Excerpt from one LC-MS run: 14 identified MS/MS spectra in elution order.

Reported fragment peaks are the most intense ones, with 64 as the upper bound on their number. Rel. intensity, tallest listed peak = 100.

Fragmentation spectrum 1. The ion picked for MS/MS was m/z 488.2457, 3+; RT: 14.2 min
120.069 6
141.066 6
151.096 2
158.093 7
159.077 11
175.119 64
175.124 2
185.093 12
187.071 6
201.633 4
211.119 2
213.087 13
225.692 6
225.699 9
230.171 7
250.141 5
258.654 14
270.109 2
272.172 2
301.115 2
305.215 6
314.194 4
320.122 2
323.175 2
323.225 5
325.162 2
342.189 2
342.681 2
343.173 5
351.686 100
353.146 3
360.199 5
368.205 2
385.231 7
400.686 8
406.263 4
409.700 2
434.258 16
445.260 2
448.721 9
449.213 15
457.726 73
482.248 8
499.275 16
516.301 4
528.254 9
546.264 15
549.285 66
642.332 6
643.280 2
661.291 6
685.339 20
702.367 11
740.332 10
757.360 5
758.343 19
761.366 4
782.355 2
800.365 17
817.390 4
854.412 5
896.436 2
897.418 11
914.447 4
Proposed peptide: (+304.21)-EDPDGENARR
Certainty: 0.99
PTMs: a TMTpro tag on the N-terminus
Precursor mass error: +1.4 ppm
Order not shown by the fragments: A8-R9
Fragment ions:
y1-NH3	158.093
internal-GE-CO	159.077
y1	175.119
internal-DP-CO	185.093
internal-GE	187.071
y3 2+	201.633
internal-DP	213.087
y4-NH3 2+	250.141
y4 2+	258.654
internal-PDG	270.109
internal-GEN	301.115
tag ion	305.215
y2-NH3	314.194
y5 2+	323.175
internal-NAR	342.189
y6-H2O 2+	342.681
y6-NH3 2+	343.173
y6 2+	351.686
y3-NH3	385.231
y7-NH3 2+	400.686
a1	406.263
b1	434.258
y8-H2O 2+	448.721
y8-NH3 2+	449.213
y8 2+	457.726
y4-NH3	499.275
y4	516.301
b2	549.285
y6-NH3	685.339
y6	702.367
b4	761.366
y7	817.390
y8-H2O	896.436
y8-NH3	897.418
y8	914.447

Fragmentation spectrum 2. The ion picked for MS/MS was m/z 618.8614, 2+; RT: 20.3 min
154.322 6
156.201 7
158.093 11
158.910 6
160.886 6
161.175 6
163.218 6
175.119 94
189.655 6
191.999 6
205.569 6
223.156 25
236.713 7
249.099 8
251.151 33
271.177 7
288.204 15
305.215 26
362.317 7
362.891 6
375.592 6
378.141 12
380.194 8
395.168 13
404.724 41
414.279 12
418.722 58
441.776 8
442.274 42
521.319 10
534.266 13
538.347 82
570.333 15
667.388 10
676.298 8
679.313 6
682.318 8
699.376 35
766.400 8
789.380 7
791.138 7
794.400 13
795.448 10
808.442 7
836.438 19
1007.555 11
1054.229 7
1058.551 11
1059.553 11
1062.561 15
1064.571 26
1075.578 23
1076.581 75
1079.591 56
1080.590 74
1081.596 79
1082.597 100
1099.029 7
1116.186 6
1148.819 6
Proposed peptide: (+304.21)-HQEHILR
Certainty: 0.98
PTMs: a TMTpro tag on the N-terminus
Precursor mass error: +1.9 ppm
Order not shown by the fragments: none
Fragment ions:
y1-NH3	158.093
y1	175.119
y2-NH3	271.177
y2	288.204
tag ion	305.215
internal-EHI	380.194
internal-QEH	395.168
a1	414.279
b4 2+	418.722
b1	442.274
y4-NH3	521.319
y4	538.347
b2	570.333
y5	667.388
b3	699.376
y6	795.448
a4	808.442
b4	836.438

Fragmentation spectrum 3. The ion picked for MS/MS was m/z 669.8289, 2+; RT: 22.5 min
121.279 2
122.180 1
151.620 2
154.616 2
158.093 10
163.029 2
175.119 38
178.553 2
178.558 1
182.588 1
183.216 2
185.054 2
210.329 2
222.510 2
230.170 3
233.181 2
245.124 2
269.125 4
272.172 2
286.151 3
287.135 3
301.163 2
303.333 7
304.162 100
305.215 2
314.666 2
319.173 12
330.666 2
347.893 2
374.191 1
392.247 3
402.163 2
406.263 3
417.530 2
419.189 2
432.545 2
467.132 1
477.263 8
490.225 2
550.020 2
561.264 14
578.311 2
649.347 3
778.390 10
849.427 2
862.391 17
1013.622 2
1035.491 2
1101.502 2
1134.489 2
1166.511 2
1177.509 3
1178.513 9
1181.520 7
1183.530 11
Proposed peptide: (+304.21)-GDTAEAADER
Certainty: 0.99
PTMs: a TMTpro tag on the N-terminus
Precursor mass error: +3.6 ppm
Order not shown by the fragments: G1-D2
Fragment ions:
y1-NH3	158.093
y1	175.119
y2-H2O	286.151
y2-NH3	287.135
y2	304.162
tag ion	305.215
y3-NH3	402.163
y3	419.189
b2	477.263
y4	490.225
y5	561.264
b3	578.311
b4	649.347
b5	778.390
b6	849.427
y8	862.391
b8	1035.491

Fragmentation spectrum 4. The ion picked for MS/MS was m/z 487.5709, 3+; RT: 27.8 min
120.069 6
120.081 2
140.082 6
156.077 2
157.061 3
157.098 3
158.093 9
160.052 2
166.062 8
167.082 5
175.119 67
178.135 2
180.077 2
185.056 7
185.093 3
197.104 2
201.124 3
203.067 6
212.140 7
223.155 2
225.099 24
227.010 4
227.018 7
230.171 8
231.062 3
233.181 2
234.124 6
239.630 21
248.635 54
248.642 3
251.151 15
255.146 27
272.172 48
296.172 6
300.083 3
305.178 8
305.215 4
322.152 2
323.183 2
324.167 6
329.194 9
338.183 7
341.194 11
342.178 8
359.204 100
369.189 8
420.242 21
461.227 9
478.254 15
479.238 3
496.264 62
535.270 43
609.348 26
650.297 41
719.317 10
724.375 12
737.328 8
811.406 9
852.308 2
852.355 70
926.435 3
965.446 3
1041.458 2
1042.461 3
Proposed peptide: (+304.21)-DDDSDLHSPR
Certainty: 0.99
PTMs: a TMTpro tag on the N-terminus
Precursor mass error: +3.1 ppm
Order not shown by the fragments: none
Fragment ions:
internal-SP-CO	157.098
y1-NH3	158.093
internal-SP-H2O	167.082
y1	175.119
internal-DS-H2O	185.056
internal-SP	185.093
internal-HS-CO	197.104
internal-DS	203.067
internal-LH-CO	223.155
internal-HS	225.099
internal-DD	231.062
y4-H2O 2+	239.630
y4 2+	248.635
internal-LH	251.151
y2-NH3	255.146
y2	272.172
y5-H2O 2+	296.172
y5 2+	305.178
tag ion	305.215
internal-HSP	322.152
internal-LHS	338.183
y3-H2O	341.194
y3-NH3	342.178
y3	359.204
b1	420.242
y4-H2O	478.254
y4-NH3	479.238
y4	496.264
b2	535.270
y5	609.348
b3	650.297
b4-H2O	719.317
y6	724.375
b4	737.328
y7	811.406
b5	852.355
y8	926.435
b6	965.446
y9	1041.458
y9 isotope	1042.461

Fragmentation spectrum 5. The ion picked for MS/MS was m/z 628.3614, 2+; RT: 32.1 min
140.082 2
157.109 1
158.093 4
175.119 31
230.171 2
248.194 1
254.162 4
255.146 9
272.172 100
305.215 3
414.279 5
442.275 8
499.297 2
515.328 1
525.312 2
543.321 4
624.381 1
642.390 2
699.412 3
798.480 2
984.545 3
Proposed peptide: (+304.21)-HTVGVADPR
Certainty: 0.99
PTMs: a TMTpro tag on the N-terminus
Precursor mass error: +6.1 ppm
Order not shown by the fragments: A6-D7
Fragment ions:
y1-H2O	157.109
y1-NH3	158.093
y1	175.119
y2-H2O	254.162
y2-NH3	255.146
y2	272.172
tag ion	305.215
a1	414.279
b1	442.275
a2	515.328
b2-H2O	525.312
b2	543.321
b3-H2O	624.381
b3	642.390
b4	699.412
b5	798.480
b7	984.545

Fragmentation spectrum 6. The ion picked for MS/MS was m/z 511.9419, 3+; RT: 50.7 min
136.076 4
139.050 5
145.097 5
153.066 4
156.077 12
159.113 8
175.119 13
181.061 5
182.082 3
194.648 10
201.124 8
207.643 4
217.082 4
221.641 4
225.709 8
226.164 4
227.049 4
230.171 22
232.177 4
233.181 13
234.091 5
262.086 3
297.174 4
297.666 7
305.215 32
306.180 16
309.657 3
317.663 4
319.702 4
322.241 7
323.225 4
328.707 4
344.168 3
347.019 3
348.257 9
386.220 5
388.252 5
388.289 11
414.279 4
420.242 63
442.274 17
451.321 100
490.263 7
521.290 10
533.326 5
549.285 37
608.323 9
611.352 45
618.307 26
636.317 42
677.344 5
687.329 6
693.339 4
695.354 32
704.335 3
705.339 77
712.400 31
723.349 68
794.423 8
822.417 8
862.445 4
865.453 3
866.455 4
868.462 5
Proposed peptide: (+304.21)-DESSVTC(+57.02)K(+304.21)
Certainty: 0.99
PTMs: a TMTpro tag on the N-terminus, carbamidomethylation on C7 and a TMTpro tag on K8
Precursor mass error: +2.4 ppm
Order not shown by the fragments: none
Fragment ions:
internal-VT	201.124
internal-ES	217.082
y1 2+	226.164
internal-TC(+57.02)-CO	234.091
internal-TC(+57.02)	262.086
y2-NH3 2+	297.666
tag ion	305.215
y2 2+	306.180
b1	420.242
y1	451.321
a2	521.290
b2	549.285
a3	608.323
y2	611.352
b3-H2O	618.307
b3	636.317
a4	695.354
b4-H2O	705.339
y3	712.400
b4	723.349
a5	794.423
b5	822.417

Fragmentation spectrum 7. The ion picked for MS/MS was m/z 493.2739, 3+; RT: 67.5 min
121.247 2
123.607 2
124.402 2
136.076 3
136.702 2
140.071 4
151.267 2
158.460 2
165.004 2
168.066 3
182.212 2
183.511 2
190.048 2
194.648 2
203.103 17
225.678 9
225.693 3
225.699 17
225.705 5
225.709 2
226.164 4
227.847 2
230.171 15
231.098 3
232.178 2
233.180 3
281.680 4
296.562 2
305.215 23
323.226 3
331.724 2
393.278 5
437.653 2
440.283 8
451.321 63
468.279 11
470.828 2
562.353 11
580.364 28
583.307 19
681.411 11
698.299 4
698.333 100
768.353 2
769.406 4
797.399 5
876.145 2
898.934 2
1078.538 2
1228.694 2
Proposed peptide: (+304.21)-YDDVTEK(+304.21)
Certainty: 0.98
PTMs: a TMTpro tag on the N-terminus and a TMTpro tag on K7
Precursor mass error: +2.8 ppm
Order not shown by the fragments: none
Fragment ions:
Imm-Y	136.076
internal-TE-CO	203.103
y1 2+	226.164
internal-TE	231.098
y2-H2O 2+	281.680
tag ion	305.215
a1	440.283
y1	451.321
b1	468.279
y2-H2O	562.353
y2	580.364
b2	583.307
y3	681.411
b3	698.333
a4	769.406
b4	797.399

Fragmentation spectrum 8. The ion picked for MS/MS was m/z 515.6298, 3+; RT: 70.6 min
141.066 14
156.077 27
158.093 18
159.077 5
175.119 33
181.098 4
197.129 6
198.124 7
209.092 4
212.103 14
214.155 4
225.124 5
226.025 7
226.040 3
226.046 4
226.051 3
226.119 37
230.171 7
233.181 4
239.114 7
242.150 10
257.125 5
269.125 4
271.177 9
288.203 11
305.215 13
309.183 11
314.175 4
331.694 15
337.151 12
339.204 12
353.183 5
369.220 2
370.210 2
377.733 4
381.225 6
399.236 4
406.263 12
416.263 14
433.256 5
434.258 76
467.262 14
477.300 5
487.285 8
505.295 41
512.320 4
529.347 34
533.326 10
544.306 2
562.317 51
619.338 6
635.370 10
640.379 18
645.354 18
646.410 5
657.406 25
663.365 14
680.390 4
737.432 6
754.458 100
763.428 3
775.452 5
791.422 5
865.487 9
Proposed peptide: (+304.21)-EAGTQPQLQIR
Certainty: 0.99
PTMs: a TMTpro tag on the N-terminus
Precursor mass error: +2.1 ppm
Order not shown by the fragments: none
Fragment ions:
internal-GT-H2O	141.066
y1-NH3	158.093
internal-GT	159.077
y1	175.119
internal-QP-CO	198.124
internal-QL-CO	214.155
internal-QP	226.119
internal-QL	242.150
y2-NH3	271.177
y2	288.203
tag ion	305.215
internal-PQL	339.204
y6-NH3 2+	369.220
internal-QLQ	370.210
y6 2+	377.733
y3-NH3	399.236
a1	406.263
y3	416.263
b1	434.258
internal-QPQL	467.262
a2	477.300
b2-H2O	487.285
b2	505.295
y4-NH3	512.320
y4	529.347
b3-H2O	544.306
b3	562.317
a4	635.370
y5-NH3	640.379
b4-H2O	645.354
y5	657.406
b4	663.365
y6-NH3	737.432
y6	754.458
a5	763.428
b5	791.422
y7-NH3	865.487

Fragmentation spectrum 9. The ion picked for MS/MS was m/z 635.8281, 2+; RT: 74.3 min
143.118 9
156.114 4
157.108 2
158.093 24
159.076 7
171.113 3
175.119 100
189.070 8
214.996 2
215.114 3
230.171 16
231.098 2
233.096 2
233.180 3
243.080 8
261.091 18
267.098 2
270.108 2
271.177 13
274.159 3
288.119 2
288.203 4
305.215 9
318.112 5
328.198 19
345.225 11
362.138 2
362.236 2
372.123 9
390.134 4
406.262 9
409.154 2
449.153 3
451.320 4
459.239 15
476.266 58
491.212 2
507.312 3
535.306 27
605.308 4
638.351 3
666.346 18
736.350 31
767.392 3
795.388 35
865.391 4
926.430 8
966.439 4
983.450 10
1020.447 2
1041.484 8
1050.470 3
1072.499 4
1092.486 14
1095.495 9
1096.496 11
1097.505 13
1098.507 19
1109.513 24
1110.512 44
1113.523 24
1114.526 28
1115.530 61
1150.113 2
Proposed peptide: (+304.21)-TEMEMGLR
Certainty: 0.99
PTMs: a TMTpro tag on the N-terminus
Precursor mass error: +2.7 ppm
Order not shown by the fragments: none
Fragment ions:
internal-GL-CO	143.118
y1-H2O	157.108
y1-NH3	158.093
internal-GL	171.113
y1	175.119
internal-MG	189.070
internal-EM-CO	233.096
internal-EM-H2O	243.080
internal-EM	261.091
y2-NH3	271.177
y2	288.203
tag ion	305.215
internal-EMG	318.112
y3-NH3	328.198
y3	345.225
internal-EME-H2O	372.123
internal-EME	390.134
b1	406.262
internal-MEMG	449.153
y4-NH3	459.239
y4	476.266
a2	507.312
b2	535.306
y5	605.308
a3	638.351
b3	666.346
y6	736.350
a4	767.392
b4	795.388
y7	865.391
b5	926.430
b6	983.450

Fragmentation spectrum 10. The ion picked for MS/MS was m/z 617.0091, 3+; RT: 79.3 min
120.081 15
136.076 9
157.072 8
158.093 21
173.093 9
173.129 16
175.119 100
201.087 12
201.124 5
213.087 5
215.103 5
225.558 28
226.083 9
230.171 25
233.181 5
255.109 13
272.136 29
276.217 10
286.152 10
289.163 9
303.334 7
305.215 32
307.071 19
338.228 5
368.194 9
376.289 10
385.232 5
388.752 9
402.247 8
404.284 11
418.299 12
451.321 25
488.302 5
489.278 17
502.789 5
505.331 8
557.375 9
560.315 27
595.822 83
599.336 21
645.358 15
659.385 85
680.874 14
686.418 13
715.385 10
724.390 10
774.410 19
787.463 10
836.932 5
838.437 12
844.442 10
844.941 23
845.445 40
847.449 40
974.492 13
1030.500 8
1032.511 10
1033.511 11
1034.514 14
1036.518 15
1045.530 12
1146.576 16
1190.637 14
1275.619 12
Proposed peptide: (+304.21)-LRETAEADVASLNR
Certainty: 0.99
PTMs: a TMTpro tag on the N-terminus
Precursor mass error: +1.6 ppm
Order not shown by the fragments: none
Fragment ions:
y1-NH3	158.093
internal-TA	173.093
internal-SL-CO	173.129
y1	175.119
internal-AE	201.087
internal-SL	201.124
internal-DV	215.103
y2-NH3	272.136
internal-RE	286.152
y2	289.163
tag ion	305.215
y3	402.247
b1	418.299
y4	489.278
b6 2+	502.789
b2-NH3	557.375
y5	560.315
b8 2+	595.822
b9 2+	645.358
y6	659.385
b10 2+	680.874
b3-NH3	686.418
b11-H2O 2+	715.385
b11 2+	724.390
y7	774.410
b4-NH3	787.463
y8	845.445
y9	974.492
y10	1045.530
y11	1146.576
b8	1190.637
y12	1275.619

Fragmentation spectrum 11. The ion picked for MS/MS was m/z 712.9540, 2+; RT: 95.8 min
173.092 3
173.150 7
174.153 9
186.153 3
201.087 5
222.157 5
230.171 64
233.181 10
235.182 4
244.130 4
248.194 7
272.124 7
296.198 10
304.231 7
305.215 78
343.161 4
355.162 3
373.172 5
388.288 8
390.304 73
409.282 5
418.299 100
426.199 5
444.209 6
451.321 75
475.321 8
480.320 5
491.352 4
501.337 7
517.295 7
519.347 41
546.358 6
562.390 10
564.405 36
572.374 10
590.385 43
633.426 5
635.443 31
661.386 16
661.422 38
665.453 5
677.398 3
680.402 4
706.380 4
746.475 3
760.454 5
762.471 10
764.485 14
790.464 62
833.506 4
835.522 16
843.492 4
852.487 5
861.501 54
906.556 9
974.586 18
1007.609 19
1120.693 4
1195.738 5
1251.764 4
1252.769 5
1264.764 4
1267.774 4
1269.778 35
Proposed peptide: (+304.21)-ITAAEALK(+304.21)
Certainty: 0.90
Close rivals: (+304.21)-LTAAEALK(+304.21) (prob. 0.10)
These differ only by I and L, which have the same mass.
PTMs: a TMTpro tag on the N-terminus and a TMTpro tag on K8
Precursor mass error: +2.7 ppm
Order not shown by the fragments: none
Fragment ions, assuming the first:
internal-TA	173.092
internal-AE	201.087
internal-TAA	244.130
internal-AAE	272.124
tag ion	305.215
internal-AAEA	343.161
internal-TAAE	373.172
a1	390.304
b1	418.299
y1	451.321
a2	491.352
b2-H2O	501.337
b2	519.347
a3	562.390
y2	564.405
b3-H2O	572.374
b3	590.385
a4	633.426
y3	635.443
b4	661.422
y4-H2O	746.475
a5	762.471
y4	764.485
b5	790.464
a6	833.506
y5	835.522
b6-H2O	843.492
b6	861.501
y6	906.556
b7	974.586
y7	1007.609

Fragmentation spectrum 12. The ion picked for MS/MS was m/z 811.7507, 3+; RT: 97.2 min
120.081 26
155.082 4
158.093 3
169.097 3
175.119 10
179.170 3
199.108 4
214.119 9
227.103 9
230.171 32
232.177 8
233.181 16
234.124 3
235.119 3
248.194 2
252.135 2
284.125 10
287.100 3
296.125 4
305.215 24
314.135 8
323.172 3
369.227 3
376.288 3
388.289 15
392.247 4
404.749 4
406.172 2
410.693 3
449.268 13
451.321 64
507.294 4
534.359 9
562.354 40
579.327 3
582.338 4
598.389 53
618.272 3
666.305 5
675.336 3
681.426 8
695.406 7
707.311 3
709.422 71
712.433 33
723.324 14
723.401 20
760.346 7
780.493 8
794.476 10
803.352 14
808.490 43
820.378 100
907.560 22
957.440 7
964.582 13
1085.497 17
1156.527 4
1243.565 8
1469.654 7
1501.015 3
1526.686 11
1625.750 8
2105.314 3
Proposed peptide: (+304.21)-SGLFVVGPESAGAHPGPAC(+57.02)YR
Certainty: 0.99
PTMs: a TMTpro tag on the N-terminus and carbamidomethylation on C19
Precursor mass error: +2.9 ppm
Order not shown by the fragments: P8-E9, G12-A13, P17-Y20
Fragment ions:
Imm-F	120.081
internal-GP	155.082
y1-NH3	158.093
internal-PA	169.097
y1	175.119
internal-PE-CO	199.108
internal-PE	227.103
internal-HP	235.119
internal-PGP	252.135
internal-GPE	284.125
internal-PES-H2O	296.125
tag ion	305.215
internal-PES	314.135
internal-PGPA	323.172
b1	392.247
y7 2+	410.693
b2	449.268
a3	534.359
b3	562.354
y5	666.305
a4	681.426
b4	709.422
y6	723.324
a5	780.493
y7-NH3	803.352
b5	808.490
y7	820.378
b6	907.560
y8	957.440
b7	964.582
y10	1085.497
y11	1156.527
y12	1243.565
y14	1469.654
y15	1526.686
y16	1625.750

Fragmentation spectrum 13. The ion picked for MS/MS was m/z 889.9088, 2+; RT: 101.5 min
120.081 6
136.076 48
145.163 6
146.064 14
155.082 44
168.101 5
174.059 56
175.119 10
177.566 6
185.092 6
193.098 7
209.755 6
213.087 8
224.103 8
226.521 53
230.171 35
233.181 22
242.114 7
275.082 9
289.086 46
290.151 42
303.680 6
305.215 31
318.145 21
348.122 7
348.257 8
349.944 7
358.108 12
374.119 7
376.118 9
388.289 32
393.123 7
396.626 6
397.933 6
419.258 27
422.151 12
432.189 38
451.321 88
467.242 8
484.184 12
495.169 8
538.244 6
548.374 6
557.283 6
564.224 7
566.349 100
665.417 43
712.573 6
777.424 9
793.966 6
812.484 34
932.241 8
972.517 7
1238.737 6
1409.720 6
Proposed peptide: (+42.01)-MDSPGYNC(+57.02)FVDK(+304.21)
Certainty: 0.99
PTMs: acetylation on the N-terminus, carbamidomethylation on C8 and a TMTpro tag on K12
Precursor mass error: +3.1 ppm
Order not shown by the fragments: P4-N7
Fragment ions:
Imm-F	120.081
Imm-Y	136.076
a1	146.064
internal-PG	155.082
b1	174.059
internal-SP	185.092
internal-SPG-H2O	224.103
internal-SPG	242.114
internal-NC(+57.02)	275.082
b2	289.086
tag ion	305.215
internal-PGY	318.145
a3	348.122
b3-H2O	358.108
b3	376.118
internal-NC(+57.02)F	422.151
internal-PGYN	432.189
y1	451.321
internal-GYNC(+57.02)	495.169
y2	566.349
y3	665.417
y4	812.484
y5	972.517

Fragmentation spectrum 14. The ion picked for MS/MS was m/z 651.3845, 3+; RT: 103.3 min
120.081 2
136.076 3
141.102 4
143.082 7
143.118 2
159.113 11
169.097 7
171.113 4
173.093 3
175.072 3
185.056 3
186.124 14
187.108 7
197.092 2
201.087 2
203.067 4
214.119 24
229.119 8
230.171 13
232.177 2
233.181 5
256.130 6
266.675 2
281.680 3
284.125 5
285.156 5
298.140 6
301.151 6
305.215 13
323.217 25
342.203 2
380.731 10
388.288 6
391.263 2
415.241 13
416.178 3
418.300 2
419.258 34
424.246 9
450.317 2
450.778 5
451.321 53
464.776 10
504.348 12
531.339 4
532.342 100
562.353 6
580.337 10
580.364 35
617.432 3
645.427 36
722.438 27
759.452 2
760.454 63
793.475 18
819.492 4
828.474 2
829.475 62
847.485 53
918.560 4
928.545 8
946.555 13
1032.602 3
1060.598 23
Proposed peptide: (+304.21)-NILDSVNVAAAEK(+304.21)
Certainty: 0.99
PTMs: a TMTpro tag on the N-terminus and a TMTpro tag on K13
Precursor mass error: +4.2 ppm
Order not shown by the fragments: none
Fragment ions:
internal-AA	143.082
internal-VA-CO	143.118
internal-SV-CO	159.113
internal-SV-H2O	169.097
internal-VA	171.113
internal-AE-CO	173.093
internal-DS-CO	175.072
internal-DS-H2O	185.056
internal-VN-CO	186.124
internal-SV	187.108
internal-AE	201.087
internal-DS	203.067
internal-VN	214.119
internal-LD	229.119
y2-H2O 2+	281.680
internal-NVA	285.156
internal-SVN	301.151
tag ion	305.215
internal-ILD	342.203
a1	391.263
internal-DSVN	416.178
b1	419.258
y1	451.321
a2	504.348
b2	532.342
y2-H2O	562.353
y2	580.364
a3	617.432
b3	645.427
y4	722.438
b4	760.454
y5	793.475
a5	819.492
b5-H2O	829.475
b5	847.485
a6	918.560
b6-H2O	928.545
b6	946.555
a7	1032.602
b7	1060.598

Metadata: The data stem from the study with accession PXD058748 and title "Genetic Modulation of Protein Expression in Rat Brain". The sample was sourced from Rattus norvegicus. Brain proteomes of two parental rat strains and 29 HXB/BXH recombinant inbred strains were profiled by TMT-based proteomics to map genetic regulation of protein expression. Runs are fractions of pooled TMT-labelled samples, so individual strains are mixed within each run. Sample conditions: material: whole brain. Digestion protease: trypsin. Instrument used: Orbitrap Fusion. Fragmentation used: HCD.